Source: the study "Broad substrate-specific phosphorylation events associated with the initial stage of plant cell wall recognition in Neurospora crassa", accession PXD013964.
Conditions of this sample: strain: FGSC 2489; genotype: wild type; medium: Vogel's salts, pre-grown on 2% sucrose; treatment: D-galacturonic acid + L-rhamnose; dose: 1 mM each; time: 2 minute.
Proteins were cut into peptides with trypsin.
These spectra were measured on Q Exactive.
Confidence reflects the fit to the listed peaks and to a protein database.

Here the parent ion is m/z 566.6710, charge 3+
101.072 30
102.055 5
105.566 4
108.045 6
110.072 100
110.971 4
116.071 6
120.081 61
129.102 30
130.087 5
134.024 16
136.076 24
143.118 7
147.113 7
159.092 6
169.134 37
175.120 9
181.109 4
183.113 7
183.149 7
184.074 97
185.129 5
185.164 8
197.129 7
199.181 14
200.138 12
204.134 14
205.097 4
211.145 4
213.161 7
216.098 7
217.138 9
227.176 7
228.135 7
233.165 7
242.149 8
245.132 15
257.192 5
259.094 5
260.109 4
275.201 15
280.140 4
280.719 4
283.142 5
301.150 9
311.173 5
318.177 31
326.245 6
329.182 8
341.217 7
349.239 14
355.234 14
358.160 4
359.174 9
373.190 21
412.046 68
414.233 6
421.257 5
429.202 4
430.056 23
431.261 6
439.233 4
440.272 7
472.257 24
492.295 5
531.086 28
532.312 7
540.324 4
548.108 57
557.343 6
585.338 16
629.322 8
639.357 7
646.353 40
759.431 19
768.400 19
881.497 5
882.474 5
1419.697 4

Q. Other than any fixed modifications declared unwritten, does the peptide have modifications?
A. No reportable modification.

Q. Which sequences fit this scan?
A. IMQVLLQLLNTINGK, probability 99%

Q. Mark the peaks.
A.
147.113	y1
204.134	y2
318.177	y3
431.261	y4
532.312	y5
646.353	y6
759.431	y7
557.343	y10^2
245.132	b2
373.190	b3
472.257	b4
585.338	b5
129.102	y1-H2O
130.087	y1-NH3
301.150	y3-NH3
414.233	y4-NH3
629.322	y6-NH3
217.138	a2
311.173	internal-LNT-H2O
326.245	internal-VLL
329.182	internal-LNT
341.217	internal-QVL
355.234	internal-LLQ
359.174	internal-MQV
101.072	imm(Q)

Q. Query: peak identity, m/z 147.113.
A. The ion y1 accounts for m/z 147.113: the last residue (K), charge 1+.

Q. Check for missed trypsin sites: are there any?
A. No site was missed.